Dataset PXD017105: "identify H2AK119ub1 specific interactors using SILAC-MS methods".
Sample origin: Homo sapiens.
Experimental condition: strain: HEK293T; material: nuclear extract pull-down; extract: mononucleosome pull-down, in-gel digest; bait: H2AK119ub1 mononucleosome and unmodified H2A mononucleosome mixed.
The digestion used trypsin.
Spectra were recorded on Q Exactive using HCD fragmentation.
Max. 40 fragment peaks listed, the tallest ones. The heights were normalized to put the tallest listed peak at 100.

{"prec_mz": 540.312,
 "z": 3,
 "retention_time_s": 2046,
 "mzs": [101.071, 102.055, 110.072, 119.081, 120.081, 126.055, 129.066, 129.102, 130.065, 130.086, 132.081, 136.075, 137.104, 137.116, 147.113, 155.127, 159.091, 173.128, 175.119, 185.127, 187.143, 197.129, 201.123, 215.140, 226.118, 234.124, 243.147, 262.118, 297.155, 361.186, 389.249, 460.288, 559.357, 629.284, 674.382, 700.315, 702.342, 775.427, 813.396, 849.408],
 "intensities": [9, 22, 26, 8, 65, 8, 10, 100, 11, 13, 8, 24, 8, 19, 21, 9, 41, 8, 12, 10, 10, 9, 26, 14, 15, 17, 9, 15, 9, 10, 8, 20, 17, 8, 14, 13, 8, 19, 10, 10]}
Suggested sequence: LKNFVELTDVANKK
Match confidence: good
Elemental formula: C73H123N19O22
Theoretical neutral mass: 1617.9090 Da
Matched intensity: 46%
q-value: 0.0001
From protein: Bifunctional 3'-5' exonuclease/ATP-dependent helicase WRN (WRN, Q14191)
Location: 155-168
Neutral mass: 1617.914 Da
Annotation: 129.102 (y1-H2O), 120.081 (imm. F), 102.055 (imm. E), 147.113 (y1), 460.288 (y4), 775.427 (y7), 559.357 (y5), 674.382 (y6), 130.086 (y1-NH3), 361.186 (int NFV), 243.147 (b4-H2O²⁺), 389.249 (y3)